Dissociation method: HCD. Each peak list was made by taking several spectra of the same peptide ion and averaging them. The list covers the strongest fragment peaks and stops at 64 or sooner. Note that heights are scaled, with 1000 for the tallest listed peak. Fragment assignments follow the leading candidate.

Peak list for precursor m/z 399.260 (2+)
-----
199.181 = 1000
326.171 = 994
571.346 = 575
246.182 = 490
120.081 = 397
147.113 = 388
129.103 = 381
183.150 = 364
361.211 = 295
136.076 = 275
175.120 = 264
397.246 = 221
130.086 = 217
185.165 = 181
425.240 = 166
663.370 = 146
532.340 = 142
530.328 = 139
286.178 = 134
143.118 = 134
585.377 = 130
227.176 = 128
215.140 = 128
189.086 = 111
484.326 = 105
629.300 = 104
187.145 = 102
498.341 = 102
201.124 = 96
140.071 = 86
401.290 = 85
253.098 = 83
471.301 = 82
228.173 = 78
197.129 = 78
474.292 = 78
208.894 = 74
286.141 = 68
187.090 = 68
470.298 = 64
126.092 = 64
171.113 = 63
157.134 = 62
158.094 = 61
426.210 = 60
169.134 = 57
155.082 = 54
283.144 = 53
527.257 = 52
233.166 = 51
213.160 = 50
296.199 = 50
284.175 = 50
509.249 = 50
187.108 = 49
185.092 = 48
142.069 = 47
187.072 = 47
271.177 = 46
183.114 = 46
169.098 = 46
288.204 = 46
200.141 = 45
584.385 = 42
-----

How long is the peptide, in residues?
A total of 7 residues.

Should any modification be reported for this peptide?
The answer is no.

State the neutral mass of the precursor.
The calculation (m/z − 1.00728) × 2 returns 796.505 Da.

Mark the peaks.
147.113 -> y1+ +K, 246.182 -> y2+ +V, 361.211 -> y3+ +D, 474.292 -> y4+ +I, 571.346 -> y5+ +P, 286.178 -> y5++, 227.176 -> b2+ +LI, 129.103 -> y1-H2O+, 130.086 -> y1-NH3+, 228.173 -> y2-H2O+, 199.181 -> a2+, 326.171 -> PID internal, 425.240 -> PIDV internal

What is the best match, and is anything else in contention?
#1 LIPIDVK, probability 0.99

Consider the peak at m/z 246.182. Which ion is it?
m/z 246.182, ion y2+, the last 2 residues (VK), charge 1+.

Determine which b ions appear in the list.
b2.